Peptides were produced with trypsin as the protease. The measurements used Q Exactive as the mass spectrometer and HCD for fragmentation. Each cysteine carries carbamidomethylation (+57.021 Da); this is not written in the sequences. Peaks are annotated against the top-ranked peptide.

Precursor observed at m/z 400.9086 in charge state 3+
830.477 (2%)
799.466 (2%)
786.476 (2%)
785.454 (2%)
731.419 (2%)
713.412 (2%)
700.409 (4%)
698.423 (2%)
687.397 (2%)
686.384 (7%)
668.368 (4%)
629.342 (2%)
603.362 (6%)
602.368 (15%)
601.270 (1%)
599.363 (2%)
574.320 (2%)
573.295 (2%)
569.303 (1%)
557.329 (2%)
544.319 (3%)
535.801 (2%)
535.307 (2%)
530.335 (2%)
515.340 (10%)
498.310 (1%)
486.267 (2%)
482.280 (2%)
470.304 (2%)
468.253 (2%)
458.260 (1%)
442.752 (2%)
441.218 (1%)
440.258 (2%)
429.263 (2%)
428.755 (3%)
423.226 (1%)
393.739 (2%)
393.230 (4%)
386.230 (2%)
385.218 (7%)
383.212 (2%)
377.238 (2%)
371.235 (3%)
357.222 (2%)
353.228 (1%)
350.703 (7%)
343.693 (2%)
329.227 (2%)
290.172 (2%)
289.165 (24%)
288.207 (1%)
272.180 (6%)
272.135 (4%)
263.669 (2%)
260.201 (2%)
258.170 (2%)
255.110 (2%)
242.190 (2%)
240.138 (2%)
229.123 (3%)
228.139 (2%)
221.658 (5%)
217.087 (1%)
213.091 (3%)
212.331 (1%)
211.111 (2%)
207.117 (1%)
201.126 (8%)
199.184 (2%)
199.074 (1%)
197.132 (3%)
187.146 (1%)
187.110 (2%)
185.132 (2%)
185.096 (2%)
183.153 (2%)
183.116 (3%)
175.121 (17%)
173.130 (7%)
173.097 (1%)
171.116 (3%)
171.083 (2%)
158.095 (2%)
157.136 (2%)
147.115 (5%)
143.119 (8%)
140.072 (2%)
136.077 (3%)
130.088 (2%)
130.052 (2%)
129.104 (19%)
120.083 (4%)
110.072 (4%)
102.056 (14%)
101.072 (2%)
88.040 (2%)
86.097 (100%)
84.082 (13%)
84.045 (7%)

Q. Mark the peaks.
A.
175.12,y1 +R
288.21,y2 +I
515.34,y4 +NL
258.17,y4++
602.37,y5 +S
786.48,y7 +AI
393.74,y7++
544.32,y10++ +DVS
229.12,b2 +ID
486.27,b5 +VSA
686.38,b7 +IS
158.10,y1-NH3
498.31,y4-NH3
698.42,y6-NH3
428.76,y8-NH3++
535.31,y10-H2O++
535.80,y10-NH3++
211.11,b2-H2O
468.25,b5-H2O
668.37,b7-H2O
201.13,a2
157.14,AI-CO internal
185.13,AI internal
187.11,VS internal
228.14,NL internal
371.24,VSAI internal
86.10,immonium L/I
88.04,immonium D

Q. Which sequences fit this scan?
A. IDVSAISNLIR
Confidence: confident, 98%

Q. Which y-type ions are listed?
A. y1, y2, y4, y5, y7 and y10.